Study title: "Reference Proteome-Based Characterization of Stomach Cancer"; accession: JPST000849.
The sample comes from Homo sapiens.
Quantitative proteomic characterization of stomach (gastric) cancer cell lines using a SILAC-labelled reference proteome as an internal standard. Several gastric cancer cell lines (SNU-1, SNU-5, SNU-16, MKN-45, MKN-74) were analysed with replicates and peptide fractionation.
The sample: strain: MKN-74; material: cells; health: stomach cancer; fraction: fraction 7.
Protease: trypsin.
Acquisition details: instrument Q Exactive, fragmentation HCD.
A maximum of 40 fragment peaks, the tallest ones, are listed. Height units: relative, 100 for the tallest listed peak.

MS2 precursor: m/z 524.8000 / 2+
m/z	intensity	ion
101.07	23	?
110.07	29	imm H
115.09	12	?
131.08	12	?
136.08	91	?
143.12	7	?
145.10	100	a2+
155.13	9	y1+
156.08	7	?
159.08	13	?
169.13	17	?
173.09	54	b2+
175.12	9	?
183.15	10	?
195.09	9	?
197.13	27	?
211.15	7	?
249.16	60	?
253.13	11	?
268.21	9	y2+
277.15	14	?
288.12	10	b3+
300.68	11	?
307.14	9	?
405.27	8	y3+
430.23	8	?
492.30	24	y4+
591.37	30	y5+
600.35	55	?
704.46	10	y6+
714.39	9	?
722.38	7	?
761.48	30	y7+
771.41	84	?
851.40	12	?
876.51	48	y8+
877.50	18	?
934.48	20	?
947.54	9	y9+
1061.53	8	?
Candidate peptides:
* TADGIVSHLK[+8.0142] | 99%
Monoisotopic mass: 1047.5804 Da
Bond coverage: 9 of 9
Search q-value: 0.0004
Protein: Protein disulfide-isomerase A3 (PDIA3, P30101)
Precursor neutral mass: 1047.585 Da
Order not fixed by the main ion series: none